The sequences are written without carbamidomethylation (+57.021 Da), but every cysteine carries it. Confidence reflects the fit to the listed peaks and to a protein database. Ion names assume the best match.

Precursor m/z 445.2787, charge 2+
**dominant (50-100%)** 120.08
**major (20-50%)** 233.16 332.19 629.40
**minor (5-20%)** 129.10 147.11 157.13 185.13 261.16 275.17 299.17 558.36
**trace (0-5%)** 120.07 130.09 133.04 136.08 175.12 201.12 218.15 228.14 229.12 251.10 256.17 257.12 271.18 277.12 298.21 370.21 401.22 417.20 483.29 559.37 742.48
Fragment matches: 120.08 [imm(F)] | 129.10 [y1-18] | 130.09 [y1-17] | 147.11 [y1] | 157.13 [internal LA-28] | 185.13 [internal LA] | 201.12 [y2-17] | 218.15 [y2] | 228.14 [internal LGG] | 233.16 [a2] | 261.16 [b2] | 275.17 [y3] | 298.21 [internal LAI] | 299.17 [internal LGGA] | 332.19 [b3] | 558.36 [b5] | 629.40 [y7] | 742.48 [y8]
Hits:
  FLAILGGAK, 99%
PTMs: none | Molecular formula: C43H72N10O10 | Error: -0.5 ppm | Matched intensity: 87% | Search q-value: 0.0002 | Cleavage: one end was not made by the enzyme | Residues whose order the peaks leave open: none

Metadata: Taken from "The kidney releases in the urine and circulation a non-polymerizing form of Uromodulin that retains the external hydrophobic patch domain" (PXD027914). Organism: Homo sapiens. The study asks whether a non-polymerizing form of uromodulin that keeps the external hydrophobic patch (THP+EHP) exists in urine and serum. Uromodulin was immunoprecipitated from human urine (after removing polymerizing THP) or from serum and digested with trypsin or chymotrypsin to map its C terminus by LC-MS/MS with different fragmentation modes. Sample details: material: urine; method: Orbitrap Exploris 480, FAIMS 3 compensation voltages, 180 min gradient. The protease used was trypsin. Acquired with HCD fragmentation.